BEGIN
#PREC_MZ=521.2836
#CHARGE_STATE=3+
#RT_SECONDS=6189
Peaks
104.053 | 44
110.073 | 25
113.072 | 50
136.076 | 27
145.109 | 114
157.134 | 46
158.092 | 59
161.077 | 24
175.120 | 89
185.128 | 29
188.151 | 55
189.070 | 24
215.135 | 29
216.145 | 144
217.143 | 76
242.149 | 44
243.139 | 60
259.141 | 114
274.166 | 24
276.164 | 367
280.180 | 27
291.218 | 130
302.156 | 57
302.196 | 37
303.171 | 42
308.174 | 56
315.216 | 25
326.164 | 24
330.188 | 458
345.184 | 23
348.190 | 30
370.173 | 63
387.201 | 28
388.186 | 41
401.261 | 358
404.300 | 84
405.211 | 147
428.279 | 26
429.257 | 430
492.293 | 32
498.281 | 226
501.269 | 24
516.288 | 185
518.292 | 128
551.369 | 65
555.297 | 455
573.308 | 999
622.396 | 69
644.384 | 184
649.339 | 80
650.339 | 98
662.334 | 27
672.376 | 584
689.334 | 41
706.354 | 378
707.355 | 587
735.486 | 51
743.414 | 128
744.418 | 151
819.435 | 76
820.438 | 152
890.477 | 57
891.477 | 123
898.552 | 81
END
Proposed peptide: (itraq4)-ANVSGVALGMIETR
Match confidence: firm
Calculated monoisotopic mass: 1560.8416 Da
Error: -8.1 ppm
Backbone bonds with an ion: 13 of 13
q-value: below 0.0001
Observed mass: 1560.829 Da
Order not shown by the fragments: none
Peak assignments: 175.120: y1 +R, 276.164: y2 +T, 405.211: y3 +E, 518.292: y4 +I, 649.339: y5 +M, 706.354: y6 +G, 819.435: y7 +L, 890.477: y8 +A, 216.145: b1 +(itraq4)-A, 330.188: b2 +N, 429.257: b3 +V, 516.288: b4 +S, 573.308: b5 +G, 672.376: b6 +V, 743.414: b7 +A, 158.092: y1-NH3, 259.141: y2-NH3, 387.201: y3-H2O, 388.186: y3-NH3, 501.269: y4-NH3, 689.334: y6-NH3, 498.281: b4-H2O, 555.297: b5-H2O, 188.151: a1, 302.196: a2, 401.261: a3, 644.384: a6, 157.134: int AL-CO, 185.128: int AL, 189.070: int GM, 242.149: int ALG, 104.053: M immonium, 145.109: tag ion

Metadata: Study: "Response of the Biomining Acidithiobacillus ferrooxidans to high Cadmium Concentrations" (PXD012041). This one is from Acidithiobacillus ferrooxidans ATCC 53993. The sample: strain: ATCC 53993; material: cells; itraq mix: control (114), adapted to 100 mM CdSO4 (115), 60 min shock in 75 mM CdSO4 (116). Digestion protease: trypsin. Data acquired on TripleTOF 5600.